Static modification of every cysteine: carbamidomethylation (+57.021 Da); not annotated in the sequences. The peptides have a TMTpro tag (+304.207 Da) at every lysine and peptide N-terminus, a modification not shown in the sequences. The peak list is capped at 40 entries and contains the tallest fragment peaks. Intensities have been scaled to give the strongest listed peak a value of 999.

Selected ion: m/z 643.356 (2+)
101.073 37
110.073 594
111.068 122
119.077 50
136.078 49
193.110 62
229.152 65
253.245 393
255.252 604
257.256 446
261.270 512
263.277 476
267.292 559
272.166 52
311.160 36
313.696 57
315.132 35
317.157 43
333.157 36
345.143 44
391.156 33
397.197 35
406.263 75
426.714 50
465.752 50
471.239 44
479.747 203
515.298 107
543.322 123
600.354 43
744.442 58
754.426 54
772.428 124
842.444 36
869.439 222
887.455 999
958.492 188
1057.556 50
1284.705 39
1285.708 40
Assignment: THTQDAVPL
Chance of being right: 0.98
Modified residues: only the fixed ones
Calculated mass: 1284.6999 Da
Neutral mass: 1284.697 Da
Peptide ends: one end was not made by the enzyme
Order taken from the database: T3-Q4, P8-L9
Peak labels: b5 = 887.455; imm H = 110.073; b5-H2O = 869.439; b6(2+) = 479.747; b6 = 958.492; b4 = 772.428; b2 = 543.322; b1 = 406.263; y2 = 229.152; b7 = 1057.556; int. TQD = 345.143; b6-NH3(2+) = 471.239; precursor = 1285.708; int. QDA = 315.132

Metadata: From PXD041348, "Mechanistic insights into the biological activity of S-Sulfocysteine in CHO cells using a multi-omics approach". Origin (species): Cricetulus griseus. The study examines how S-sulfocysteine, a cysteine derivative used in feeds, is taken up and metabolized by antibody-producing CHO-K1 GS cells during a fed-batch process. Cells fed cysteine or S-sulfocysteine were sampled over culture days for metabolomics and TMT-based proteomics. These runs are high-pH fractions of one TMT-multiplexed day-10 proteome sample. Conditions of this sample: run type: fraction series; strain: CHO-K1 GS; material: cells; extract: tryptic peptides, high pH reversed-phase fraction; fraction: fraction 1. Protein digestion was performed with trypsin. Data were collected on timsTOF Pro.